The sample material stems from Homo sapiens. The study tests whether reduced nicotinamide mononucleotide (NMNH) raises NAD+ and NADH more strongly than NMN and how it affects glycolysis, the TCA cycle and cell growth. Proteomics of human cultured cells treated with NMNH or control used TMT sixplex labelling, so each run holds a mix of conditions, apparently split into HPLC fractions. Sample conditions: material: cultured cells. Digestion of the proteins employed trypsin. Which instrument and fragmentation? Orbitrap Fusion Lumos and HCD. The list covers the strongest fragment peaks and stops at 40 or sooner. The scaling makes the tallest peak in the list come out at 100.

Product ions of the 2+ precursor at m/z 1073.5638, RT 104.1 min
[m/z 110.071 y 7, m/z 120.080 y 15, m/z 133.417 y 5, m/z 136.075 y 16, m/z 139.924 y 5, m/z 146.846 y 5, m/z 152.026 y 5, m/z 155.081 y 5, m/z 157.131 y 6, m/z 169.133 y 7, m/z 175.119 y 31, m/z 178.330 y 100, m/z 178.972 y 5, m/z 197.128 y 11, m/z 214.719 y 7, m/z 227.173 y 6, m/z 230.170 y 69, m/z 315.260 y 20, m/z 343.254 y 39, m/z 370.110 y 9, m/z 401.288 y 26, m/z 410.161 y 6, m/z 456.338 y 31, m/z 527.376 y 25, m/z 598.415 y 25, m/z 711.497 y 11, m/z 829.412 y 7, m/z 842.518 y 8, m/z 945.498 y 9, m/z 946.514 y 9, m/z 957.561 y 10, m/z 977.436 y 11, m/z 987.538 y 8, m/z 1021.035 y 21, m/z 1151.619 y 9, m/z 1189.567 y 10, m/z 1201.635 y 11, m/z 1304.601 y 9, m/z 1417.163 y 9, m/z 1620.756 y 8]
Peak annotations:
y1	175.119
y3	401.288
y9	945.498
y11	1189.567
y12	1304.601
b1	343.254
b2	456.338
b3	527.376
b4	598.415
b5	711.497
b7	957.561
b9	1201.635
y8-NH3	829.412
a1	315.260
cleaved tag	230.170
Call: [TMT6plex]-LLAALMDDEVGSGEDLLR
Probability: 0.99
Modified residues: a TMT 6/10/11-plex tag on the N-terminus; Formula: C89[13C]4H157N22[15N]O32S; Calculated mass: 2145.1190 Da; Mass error: -2.8 ppm; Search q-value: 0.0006; Protein: Talin-2 (TLN2, Q9Y4G6); Organism: Homo sapiens; Measured neutral mass: 2145.113 Da